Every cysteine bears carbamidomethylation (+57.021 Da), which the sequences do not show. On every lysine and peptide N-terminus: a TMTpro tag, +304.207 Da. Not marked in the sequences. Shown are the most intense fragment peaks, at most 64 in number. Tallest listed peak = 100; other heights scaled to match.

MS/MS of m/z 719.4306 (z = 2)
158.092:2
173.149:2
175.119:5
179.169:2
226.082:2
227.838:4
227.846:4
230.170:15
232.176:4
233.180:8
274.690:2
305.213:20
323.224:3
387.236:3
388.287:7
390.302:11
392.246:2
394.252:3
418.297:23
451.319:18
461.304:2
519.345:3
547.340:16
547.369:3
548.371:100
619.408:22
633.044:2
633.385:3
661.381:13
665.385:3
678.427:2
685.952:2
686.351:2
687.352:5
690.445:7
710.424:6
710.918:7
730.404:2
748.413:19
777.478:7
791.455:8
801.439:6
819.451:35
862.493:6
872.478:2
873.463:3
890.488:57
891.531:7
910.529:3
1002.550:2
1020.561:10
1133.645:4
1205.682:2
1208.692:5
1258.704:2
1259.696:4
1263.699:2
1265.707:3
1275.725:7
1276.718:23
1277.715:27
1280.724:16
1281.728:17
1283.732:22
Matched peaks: y(1) at 451.319, y(2) at 548.371, y(3) at 619.408, y(4) at 690.445, y(5) at 777.478, y(7) at 1020.561, b(1) at 418.297, b(2) at 547.340, b(3) at 661.381, b(4) at 748.413, b(5) at 819.451, b(6) at 890.488, y(7)-H2O at 1002.550, b(4)-H2O at 730.404, b(5)-H2O at 801.439, b(6)-H2O at 872.478, b(6)-NH3 at 873.463, a(1) at 390.302, a(2) at 519.345, a(3) at 633.385, a(5) at 791.455, a(6) at 862.493, precursor-H2O^2 at 710.424, precursor-NH3^2 at 710.918, intact tag at 305.213
Matches:
  LENSAAPK - 99%
Modified residues: only the fixed ones; Share of listed intensity explained: 64%; Bonds covered: 7 of 7; Organism: Homo sapiens; Residues whose order the peaks leave open: none

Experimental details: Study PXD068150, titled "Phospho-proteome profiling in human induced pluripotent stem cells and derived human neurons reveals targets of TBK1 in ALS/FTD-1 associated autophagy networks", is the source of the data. Sample: Homo sapiens. Sample conditions: method: TMTpro 18-plex, Orbitrap HCD MS2. The proteins had been digested by trypsin. Which fragmentation method? HCD.